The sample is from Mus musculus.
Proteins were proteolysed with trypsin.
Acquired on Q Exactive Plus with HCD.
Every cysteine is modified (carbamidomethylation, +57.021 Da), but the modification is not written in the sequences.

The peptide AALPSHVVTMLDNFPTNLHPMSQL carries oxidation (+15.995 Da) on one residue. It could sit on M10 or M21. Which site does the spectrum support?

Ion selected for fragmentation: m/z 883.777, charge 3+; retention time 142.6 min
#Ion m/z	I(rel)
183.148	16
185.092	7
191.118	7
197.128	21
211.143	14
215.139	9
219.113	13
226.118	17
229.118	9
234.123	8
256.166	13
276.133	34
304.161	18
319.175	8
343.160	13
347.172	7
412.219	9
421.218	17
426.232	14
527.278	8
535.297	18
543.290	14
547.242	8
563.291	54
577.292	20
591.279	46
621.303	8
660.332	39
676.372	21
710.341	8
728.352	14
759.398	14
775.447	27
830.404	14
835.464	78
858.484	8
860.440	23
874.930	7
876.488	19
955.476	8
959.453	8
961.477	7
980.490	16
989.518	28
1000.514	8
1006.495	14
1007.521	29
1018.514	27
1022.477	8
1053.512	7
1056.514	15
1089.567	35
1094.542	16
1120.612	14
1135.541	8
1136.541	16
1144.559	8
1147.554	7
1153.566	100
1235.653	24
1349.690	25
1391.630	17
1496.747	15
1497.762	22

With the modification at M21, the peptide reads AALPSHVVTMLDNFPTNLHPM(ox)SQL. y5 at 591.279, b10 at 1007.521 and y10 at 1153.566: consistent with M21, not with M10.

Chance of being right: 0.99
Peak labels: 1153.566 is y10; 563.291 is internal-PTNLH; 591.279 is y5; 1089.567 is y10-CH4SO; 1007.521 is b10; 989.518 is b10-H2O; 775.447 is b8; 1349.690 is b13; 1235.653 is b12; 1497.762 is b14 isotope; 676.372 is b7; 577.292 is y10++; 876.488 is b9; 421.218 is y7++; 1136.541 is y10-NH3; 183.148 is internal-LP-CO; 1056.514 is y9; 1496.747 is b14; 211.143 is internal-LP; 1120.612 is b11; 728.352 is y6; 426.232 is internal-PTNL; 343.160 is internal-LDN; 256.166 is b3; 229.118 is internal-LD; 710.341 is y6-H2O; 858.484 is b9-H2O; 955.476 is y8; 1135.541 is y10-H2O; 185.092 is internal-PS; 961.477 is b18++